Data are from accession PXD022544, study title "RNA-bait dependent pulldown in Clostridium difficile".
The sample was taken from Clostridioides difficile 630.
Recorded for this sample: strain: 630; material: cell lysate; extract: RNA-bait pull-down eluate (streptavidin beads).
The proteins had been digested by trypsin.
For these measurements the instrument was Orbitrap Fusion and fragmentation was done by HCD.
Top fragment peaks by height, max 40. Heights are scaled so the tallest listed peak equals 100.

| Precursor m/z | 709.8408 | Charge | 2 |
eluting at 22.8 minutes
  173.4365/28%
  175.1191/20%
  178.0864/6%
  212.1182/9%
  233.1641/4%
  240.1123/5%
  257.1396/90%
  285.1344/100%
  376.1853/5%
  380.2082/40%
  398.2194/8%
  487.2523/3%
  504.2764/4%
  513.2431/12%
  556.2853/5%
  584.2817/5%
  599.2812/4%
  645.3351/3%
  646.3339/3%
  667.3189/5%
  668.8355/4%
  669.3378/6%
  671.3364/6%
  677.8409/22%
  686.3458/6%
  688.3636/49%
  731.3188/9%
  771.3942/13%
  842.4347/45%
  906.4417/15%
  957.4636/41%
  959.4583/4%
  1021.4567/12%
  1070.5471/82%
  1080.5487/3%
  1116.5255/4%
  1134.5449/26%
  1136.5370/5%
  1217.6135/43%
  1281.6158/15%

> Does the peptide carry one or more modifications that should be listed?
Yes - oxidation on M6.

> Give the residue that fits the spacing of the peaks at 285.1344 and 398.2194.
A residue mass of 113.0841, that of leucine or isoleucine (L/I), matches the observed gap of 113.0850.

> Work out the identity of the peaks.
285.1344 [b2] | 257.1396 [a2] | 1070.5471 [y10-CH4SO] | 688.3636 [y6] | 842.4347 [y8-CH4SO] | 1217.6135 [y11-CH4SO] | 957.4636 [y9-CH4SO] | 380.2082 [b3-H2O] | 1134.5449 [y10] | 677.8409 [p-CH4SO(2+)] | 175.1191 [y1] | 906.4417 [y8] | 1281.6158 [y11] | 771.3942 [y7-CH4SO] | 1021.4567 [y9] | 513.2431 [b4] | 731.3188 [b6] | 398.2194 [b3] | 671.3364 [y6-NH3] | 667.3189 [b6-CH4SO] | 376.1853 [internal FLD] | 584.2817 [b5] | 556.2853 [a5] | 504.2764 [y4] | 1116.5255 [y10-H2O] | 487.2523 [y4-NH3]

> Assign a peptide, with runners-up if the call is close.
HFLDAM[+15.9949]PSTVER
Estimated probability: 0.99

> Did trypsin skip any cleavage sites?
No missed sites.

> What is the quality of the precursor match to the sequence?
Referenced to the computed m/z of 709.8403, the error is +0.7 ppm.

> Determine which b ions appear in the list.
b2, b3, b4, b5 and b6.